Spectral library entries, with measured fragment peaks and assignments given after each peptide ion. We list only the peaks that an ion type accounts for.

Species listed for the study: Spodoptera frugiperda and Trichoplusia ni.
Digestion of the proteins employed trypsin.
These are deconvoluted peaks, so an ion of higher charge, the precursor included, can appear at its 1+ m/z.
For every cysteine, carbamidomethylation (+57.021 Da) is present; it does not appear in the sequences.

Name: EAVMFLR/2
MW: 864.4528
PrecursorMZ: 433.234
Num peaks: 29
112.087 2 R-NH3 immonium
120.081 7 F immonium
143.118 5 AV-CO internal
157.108 1 y1-H2O
158.092 7 y1-NH3
171.113 2 AV internal
173.092 31 a2
175.119 49 y1
183.077 19 b2-H2O
201.087 22 b2
203.121 12 VM-CO internal
231.116 6 VM internal
233.165 8 FL-CO internal
251.121 9 MF-CO internal
261.160 6 FL internal
271.177 16 y2-NH3
279.116 10 MF internal
282.145 17 b3-H2O
283.660 1 y4++
288.203 26 y2
378.184 3 VMF internal
392.200 2 MFL internal
413.186 2 b4-H2O
418.246 9 y3-NH3
435.272 82 y3
549.287 5 y4-NH3
566.312 100 y4
665.380 34 y5
736.418 6 y6
Confidence: near certain, 99%

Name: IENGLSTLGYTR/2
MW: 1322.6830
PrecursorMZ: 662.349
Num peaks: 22
136.076 57 Y immonium
143.118 10 GL-CO internal
158.092 10 y1-NH3
171.113 11 GL internal
172.072 14 NG internal
173.129 15 LS-CO internal
175.119 51 y1
201.124 19 LS internal
215.139 66 a2
243.134 40 b2
276.168 10 y2
285.157 19 NGL internal
496.252 36 y4
527.283 22 b5
609.337 19 y5
710.386 33 y6
797.416 100 y7
910.498 18 y8
967.525 34 y9
1064.534 10 y10-NH3
1081.565 68 y10
1210.608 11 y11
Confidence: near certain, 99%

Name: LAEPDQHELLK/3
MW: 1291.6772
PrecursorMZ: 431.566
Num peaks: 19
110.071 44 H immonium
129.102 85 y1-H2O
130.086 71 y1-NH3
147.113 100 y1
157.133 59 a2
185.128 38 b2
187.144 13 y3++
242.186 9 y2-H2O
260.196 51 y2
341.145 23 PDQ internal
502.324 9 y4
607.245 21 PDQHE internal
639.381 14 y5
720.330 27 PDQHEL internal
750.416 21 y6-NH3
767.439 10 y6
882.465 22 y7
979.519 60 y8
1090.550 12 y9-H2O
Confidence: near certain, 99%